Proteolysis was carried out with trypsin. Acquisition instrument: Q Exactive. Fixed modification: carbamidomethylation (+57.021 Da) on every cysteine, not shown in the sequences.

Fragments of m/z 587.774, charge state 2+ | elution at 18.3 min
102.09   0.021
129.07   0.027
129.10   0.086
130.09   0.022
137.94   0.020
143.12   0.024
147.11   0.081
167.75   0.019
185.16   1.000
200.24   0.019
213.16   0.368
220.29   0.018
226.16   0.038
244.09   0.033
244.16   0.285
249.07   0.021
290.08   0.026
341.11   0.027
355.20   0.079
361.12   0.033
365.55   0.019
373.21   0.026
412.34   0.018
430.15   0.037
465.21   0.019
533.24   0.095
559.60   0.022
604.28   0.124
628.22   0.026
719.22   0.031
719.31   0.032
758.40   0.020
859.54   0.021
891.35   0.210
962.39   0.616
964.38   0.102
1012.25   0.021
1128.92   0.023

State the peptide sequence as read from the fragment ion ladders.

For the precursor at m/z 587.774 in charge state 2+, the neutral mass is 1173.533 Da.

y series, C-terminal end first, starting from the mass of water plus a proton (19.018):
y1 147.11: +128.09 = K
y2 244.16: +97.05 = P
y3 373.21: +129.05 = E
y4 533.24: +160.03 = C(+57.02)
y5 604.28: +71.04 = A
y6 719.31: +115.03 = D
y8 891.35: +172.04 = a gap that could be D + G
y9 962.39: +71.04 = A
Interval from the last y ion to the full peptide (MH+): 212.15 = a gap that could be L/I + V

The steps fix <212.15>A<172.04>DACEPK, where a mass stands for residues that they leave open.

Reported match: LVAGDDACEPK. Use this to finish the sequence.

212.15 = LV (calculated 212.152)
172.04 = GD (calculated 172.048)
Calculated mass 1173.534 Da; observed 1173.533 Da.

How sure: very strong, 99%
Labelled peaks: {"y1 +K": 147.11, "y2 +P": 244.16, "y3 +E": 373.21, "y4 +C": 533.24, "y5 +A": 604.28, "y6 +D": 719.31, "y8 +GD": 891.35, "y9 +A": 962.39, "b2 +LV": 213.16, "y1-H2O": 129.10, "y1-NH3": 130.09, "y2-H2O": 226.16, "y3-H2O": 355.20, "a2": 185.16, "int(AG)": 129.07, "int(AGD)": 244.09, "int(CE)": 290.08, "int(ACE)": 361.12}